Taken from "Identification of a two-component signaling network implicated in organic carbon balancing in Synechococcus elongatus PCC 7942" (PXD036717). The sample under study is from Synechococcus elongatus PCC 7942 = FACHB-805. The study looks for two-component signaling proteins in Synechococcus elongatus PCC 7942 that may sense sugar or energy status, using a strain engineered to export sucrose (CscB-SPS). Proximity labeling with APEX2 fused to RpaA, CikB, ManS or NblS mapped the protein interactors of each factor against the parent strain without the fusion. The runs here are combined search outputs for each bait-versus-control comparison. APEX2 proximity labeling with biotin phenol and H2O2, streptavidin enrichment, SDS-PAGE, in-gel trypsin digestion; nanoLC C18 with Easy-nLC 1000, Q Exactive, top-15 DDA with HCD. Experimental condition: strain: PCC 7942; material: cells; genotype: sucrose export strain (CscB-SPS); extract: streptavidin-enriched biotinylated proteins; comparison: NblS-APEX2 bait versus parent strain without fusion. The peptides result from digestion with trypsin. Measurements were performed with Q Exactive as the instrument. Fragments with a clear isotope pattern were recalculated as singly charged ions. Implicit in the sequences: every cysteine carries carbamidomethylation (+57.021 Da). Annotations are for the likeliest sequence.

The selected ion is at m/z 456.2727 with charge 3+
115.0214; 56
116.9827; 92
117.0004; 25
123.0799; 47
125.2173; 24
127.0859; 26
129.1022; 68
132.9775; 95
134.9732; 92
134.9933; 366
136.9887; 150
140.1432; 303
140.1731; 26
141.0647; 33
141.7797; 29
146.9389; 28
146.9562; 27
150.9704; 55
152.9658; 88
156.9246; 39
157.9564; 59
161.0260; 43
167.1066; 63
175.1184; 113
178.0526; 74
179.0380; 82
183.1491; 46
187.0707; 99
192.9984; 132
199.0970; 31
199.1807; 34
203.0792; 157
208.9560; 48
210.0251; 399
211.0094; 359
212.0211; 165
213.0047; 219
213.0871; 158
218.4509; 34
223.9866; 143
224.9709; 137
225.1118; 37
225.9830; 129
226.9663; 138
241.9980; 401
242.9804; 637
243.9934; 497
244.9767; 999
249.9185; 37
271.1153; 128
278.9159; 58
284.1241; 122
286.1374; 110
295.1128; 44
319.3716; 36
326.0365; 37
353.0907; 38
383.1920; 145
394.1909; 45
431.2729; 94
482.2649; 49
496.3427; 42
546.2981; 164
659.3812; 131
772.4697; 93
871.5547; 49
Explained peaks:
175.1184  y1 +R
431.2729  y3 +QK
546.2981  y4 +D
659.3812  y5 +I
772.4697  y6 +I
183.1491  a2
Possible peptides:
1. LPDAVVIIDQKR 90%
Mods: none | Calculated monoisotopic mass: 1365.7980 Da | Error: -1.3 ppm | Explained intensity: 8% | Observed mass: 1365.796 Da | Order not shown by the fragments: L1-V6, Q10-K11